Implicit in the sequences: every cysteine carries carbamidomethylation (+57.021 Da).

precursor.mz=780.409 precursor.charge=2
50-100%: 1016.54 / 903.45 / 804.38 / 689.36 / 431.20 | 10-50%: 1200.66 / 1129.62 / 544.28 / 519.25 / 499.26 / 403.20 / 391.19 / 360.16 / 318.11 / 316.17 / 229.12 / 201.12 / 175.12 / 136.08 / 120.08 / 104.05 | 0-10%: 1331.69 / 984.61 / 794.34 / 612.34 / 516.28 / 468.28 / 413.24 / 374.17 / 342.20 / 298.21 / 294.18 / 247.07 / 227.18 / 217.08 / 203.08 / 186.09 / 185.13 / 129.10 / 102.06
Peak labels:
175.12: y1
391.19: y3
519.25: y4
689.36: y6
804.38: y7
903.45: y8
1016.54: y9
1129.62: y10
1200.66: y11
1331.69: y12
229.12: b2
360.16: b3
431.20: b4
544.28: b5
374.17: y3-NH3
201.12: a2
403.20: a4
516.28: a5
185.13: AL internal
203.08: MA internal
217.08: SE internal
227.18: LL internal
247.07: DM internal
298.21: ALL internal
316.17: MAL internal
318.11: DMA internal
102.06: immonium E
104.05: immonium M
Putative peptide: IDMALLVDGLQSER
Match probability: 55%
Alternatives: LDMALLVDGLQSER [45%]

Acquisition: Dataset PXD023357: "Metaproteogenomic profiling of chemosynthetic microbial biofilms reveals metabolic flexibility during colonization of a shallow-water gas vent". Conditions of this sample: organism: microbial mat metagenome (Epsilon- and Gammaproteobacteria); material: filamentous microbial biofilm; setting: shallow-water marine gas vent, about 3 m depth; extract: total protein, Laemmli buffer and urea, in-gel trypsin digest; method: label-free nanoLC-MS/MS, C18, Q Exactive HF, data-dependent acquisition. Digestion protease: trypsin.